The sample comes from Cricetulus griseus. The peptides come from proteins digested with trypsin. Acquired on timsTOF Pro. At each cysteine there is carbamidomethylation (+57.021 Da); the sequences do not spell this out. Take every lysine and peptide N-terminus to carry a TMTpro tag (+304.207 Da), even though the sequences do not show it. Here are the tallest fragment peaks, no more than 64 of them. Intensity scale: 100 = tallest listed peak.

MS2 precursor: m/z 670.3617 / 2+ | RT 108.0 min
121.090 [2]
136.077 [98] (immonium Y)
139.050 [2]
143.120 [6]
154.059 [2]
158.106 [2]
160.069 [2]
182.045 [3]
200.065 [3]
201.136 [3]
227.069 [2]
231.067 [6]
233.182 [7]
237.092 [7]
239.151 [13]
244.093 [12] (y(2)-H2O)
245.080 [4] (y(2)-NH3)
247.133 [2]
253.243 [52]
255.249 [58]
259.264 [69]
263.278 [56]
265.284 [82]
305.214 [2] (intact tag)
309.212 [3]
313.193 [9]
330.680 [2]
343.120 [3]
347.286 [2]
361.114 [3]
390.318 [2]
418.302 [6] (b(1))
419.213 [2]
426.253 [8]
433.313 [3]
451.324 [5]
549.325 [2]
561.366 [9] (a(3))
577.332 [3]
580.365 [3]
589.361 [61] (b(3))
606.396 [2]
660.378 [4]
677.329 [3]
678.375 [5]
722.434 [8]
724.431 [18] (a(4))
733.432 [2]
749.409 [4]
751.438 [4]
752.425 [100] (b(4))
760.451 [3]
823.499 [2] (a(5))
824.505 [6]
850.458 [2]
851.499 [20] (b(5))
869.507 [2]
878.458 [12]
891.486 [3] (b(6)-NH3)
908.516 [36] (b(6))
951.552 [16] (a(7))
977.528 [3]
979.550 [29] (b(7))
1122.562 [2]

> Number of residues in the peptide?
10 residues long.

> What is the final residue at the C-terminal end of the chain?
Aspartate (D).

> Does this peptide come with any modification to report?
No reportable modification.

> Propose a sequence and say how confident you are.
LGNYVGAVQD 98%

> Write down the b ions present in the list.
b1, b3, b4, b5, b6 and b7.

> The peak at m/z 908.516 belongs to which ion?
Ion: b(6). m/z: 908.516. Corresponds to the first 6 residues (LGNYVG), charge 1+.